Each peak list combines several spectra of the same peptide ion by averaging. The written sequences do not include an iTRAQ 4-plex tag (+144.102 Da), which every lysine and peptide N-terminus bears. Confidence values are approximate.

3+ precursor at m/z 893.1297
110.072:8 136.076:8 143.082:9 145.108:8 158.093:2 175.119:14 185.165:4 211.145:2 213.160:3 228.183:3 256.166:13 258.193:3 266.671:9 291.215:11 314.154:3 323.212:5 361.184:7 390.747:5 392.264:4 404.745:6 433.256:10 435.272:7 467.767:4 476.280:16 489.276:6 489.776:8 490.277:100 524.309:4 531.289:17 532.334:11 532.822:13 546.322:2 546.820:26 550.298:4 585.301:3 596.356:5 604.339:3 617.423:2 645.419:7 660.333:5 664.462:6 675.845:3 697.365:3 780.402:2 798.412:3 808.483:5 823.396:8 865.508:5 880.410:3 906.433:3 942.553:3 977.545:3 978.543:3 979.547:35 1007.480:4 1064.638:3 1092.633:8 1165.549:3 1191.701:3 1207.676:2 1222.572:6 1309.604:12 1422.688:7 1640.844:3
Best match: KDLYGNIVLSGGTTM(ox)YEGIGER (prob. 0.99)
Modified residues: oxidation on M15
Molecular formula: C111[13C]6H189N29[15N]2O38S
Monoisotopic mass: 2676.3673 Da
Intensity explained: 68%
Backbone bonds with an ion: 12 of 21
Protein's organism: Plasmodium falciparum
What each peak is:
m/z 175.119: y(1)
m/z 361.184: y(3)
m/z 531.289: y(5)
m/z 660.333: y(6)
m/z 823.396: y(7)
m/z 532.334: b(2)
m/z 266.671: b(2)^2
m/z 645.419: b(3)
m/z 323.212: b(3)^2
m/z 808.483: b(4)
m/z 404.745: b(4)^2
m/z 865.508: b(5)
m/z 433.256: b(5)^2
m/z 979.547: b(6)
m/z 490.277: b(6)^2
m/z 1092.633: b(7)
m/z 546.820: b(7)^2
m/z 1191.701: b(8)
m/z 596.356: b(8)^2
m/z 158.093: y(1)-17
m/z 906.433: y(8)-64
m/z 1007.480: y(9)-64
m/z 1165.549: y(11)-64
m/z 1222.572: y(12)-64
m/z 1309.604: y(13)-64
m/z 1422.688: y(14)-64
m/z 617.423: a(3)
m/z 1064.638: a(7)
m/z 185.165: internal IV-28
m/z 213.160: internal IV
m/z 136.076: imm. Y
m/z 145.108: tag ion

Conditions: The biological source of the sample is Plasmodium falciparum. Fragmentation: HCD.